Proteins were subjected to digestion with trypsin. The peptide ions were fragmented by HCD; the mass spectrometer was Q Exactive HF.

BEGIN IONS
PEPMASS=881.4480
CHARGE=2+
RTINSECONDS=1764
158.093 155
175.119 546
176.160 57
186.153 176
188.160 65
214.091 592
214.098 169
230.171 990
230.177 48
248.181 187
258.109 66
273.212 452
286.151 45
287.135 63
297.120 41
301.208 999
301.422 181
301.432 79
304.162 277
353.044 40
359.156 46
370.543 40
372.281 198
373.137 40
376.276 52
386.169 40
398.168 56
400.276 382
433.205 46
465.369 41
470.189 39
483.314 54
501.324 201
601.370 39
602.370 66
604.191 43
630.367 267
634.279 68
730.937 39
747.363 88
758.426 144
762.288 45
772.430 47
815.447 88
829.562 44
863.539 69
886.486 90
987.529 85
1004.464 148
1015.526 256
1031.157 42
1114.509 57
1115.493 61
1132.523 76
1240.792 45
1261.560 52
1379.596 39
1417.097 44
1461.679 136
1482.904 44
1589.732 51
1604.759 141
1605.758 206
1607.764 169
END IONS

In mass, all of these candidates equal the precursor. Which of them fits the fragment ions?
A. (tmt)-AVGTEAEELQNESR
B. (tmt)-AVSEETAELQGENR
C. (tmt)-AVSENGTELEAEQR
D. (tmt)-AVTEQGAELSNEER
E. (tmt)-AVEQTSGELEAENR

(tmt)-AVTEQGAELSNEER, candidate D.

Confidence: high, 99%
Annotated peaks: y1-NH3 at 158.093, y1 at 175.119, cleaved tag at 230.171, int. EQ at 258.109, a1 at 273.212, y2-H2O at 286.151, y2-NH3 at 287.135, b1 at 301.208, y2 at 304.162, int. TEQ at 359.156, a2 at 372.281, int. NEE at 373.137, int. EQGA at 386.169, b2 at 400.276, y3 at 433.205, b3-H2O at 483.314, b3 at 501.324, a4 at 602.370, b4 at 630.367, y5 at 634.279, y6 at 747.363, b5 at 758.426, b6 at 815.447, b7 at 886.486, a8 at 987.529, y9 at 1004.464, b8 at 1015.526, y10-H2O at 1114.509, y10-NH3 at 1115.493, y10 at 1132.523, y11 at 1261.560, y13 at 1461.679